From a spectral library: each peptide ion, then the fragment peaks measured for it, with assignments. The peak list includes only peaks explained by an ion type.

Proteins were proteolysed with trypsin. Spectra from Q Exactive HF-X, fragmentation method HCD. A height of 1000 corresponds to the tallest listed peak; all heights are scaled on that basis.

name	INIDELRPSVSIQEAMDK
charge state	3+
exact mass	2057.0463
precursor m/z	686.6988
m/z (Th) | Relative intensity | assignment
----- | ----- | -----
101.073 | 74 | imm. Q
129.104 | 377 | y1-18
130.088 | 94 | y1-17
147.115 | 277 | y1
173.131 | 95 | internal-SI-28
183.115 | 230 | internal-SI-18
200.142 | 241 | a2
201.126 | 148 | internal-SI
211.111 | 226 | b2-17
228.137 | 1000 | b2
262.143 | 164 | y2
393.185 | 136 | y3
464.223 | 151 | y4
593.265 | 92 | y5
680.858 | 80 | y12^2
681.351 | 76 | b6-17
721.328 | 126 | y6
737.400 | 273 | y13^2
801.923 | 339 | y14^2
859.436 | 731 | y15^2
915.979 | 956 | y16^2
921.450 | 132 | y8
964.489 | 139 | y17-17^2
973.002 | 649 | y17^2
1204.599 | 108 | y11
END
Chance of being right: 99%

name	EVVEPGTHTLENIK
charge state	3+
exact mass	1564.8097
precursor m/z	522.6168
m/z (Th) | Relative intensity | assignment
----- | ----- | -----
102.057 | 123 | a1
110.073 | 60 | imm. H
129.104 | 234 | y1-18
130.088 | 214 | y1-17
147.115 | 275 | y1
201.126 | 608 | a2
211.110 | 80 | b2-18
229.121 | 291 | b2
260.200 | 51 | y2
310.180 | 136 | b3-18
427.747 | 63 | y7^2
503.288 | 64 | y4
506.781 | 112 | y9^2
546.303 | 228 | y10-18^2
555.308 | 1000 | y10^2
610.825 | 319 | y11-18^2
616.375 | 64 | y5
717.424 | 105 | y6
1109.608 | 69 | y10
END
Chance of being right: 99%